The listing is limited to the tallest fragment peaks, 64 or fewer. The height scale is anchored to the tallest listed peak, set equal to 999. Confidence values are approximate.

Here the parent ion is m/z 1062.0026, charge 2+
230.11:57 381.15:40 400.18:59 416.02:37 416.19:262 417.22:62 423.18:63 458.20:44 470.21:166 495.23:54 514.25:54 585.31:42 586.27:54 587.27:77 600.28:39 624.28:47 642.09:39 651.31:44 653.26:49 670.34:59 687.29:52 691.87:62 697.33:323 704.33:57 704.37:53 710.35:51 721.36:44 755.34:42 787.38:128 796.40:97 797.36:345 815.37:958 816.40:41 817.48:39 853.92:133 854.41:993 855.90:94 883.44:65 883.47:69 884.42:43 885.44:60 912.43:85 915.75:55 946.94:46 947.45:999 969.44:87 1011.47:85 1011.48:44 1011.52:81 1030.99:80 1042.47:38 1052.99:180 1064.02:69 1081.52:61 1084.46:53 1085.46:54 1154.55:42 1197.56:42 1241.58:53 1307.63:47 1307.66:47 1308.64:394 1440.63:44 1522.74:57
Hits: {"TQWPSSQPGN[Deamidated]GVSVGGLYC[Carbamidomethyl]K": "98%"}
Chemical formula: C92H139N25O31S
Monoisotopic mass: 2121.9790 Da
Mass error: +5.5 ppm
Measured neutral mass: 2121.991 Da
Assigned peaks: 947.45: y18++ | 854.41: y17++ | 815.37: b7 | 1308.64: y13 | 797.36: b7-H2O | 697.33: y6 | 416.19: b3 | 1052.99: precursor-H2O++ | 470.21: y3 | 787.38: a7 | 796.40: y7 | 969.44: b9 | 912.43: b8 | 1011.47: y19++ | 883.44: y8 | 495.23: b4-H2O | 1085.46: b10 isotope | 1084.46: b10 | 458.20: int WPSS | 884.42: a8 | 1154.55: y11 | 600.28: b5

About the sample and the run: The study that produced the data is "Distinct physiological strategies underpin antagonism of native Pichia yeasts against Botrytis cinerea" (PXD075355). Species in the dataset: Pichia kudriavzevii and Pichia kluyveri. The sample: material: cells from culture; treatment: mono-culture. Proteins were cut into peptides with trypsin. These spectra were measured on timsTOF Pro.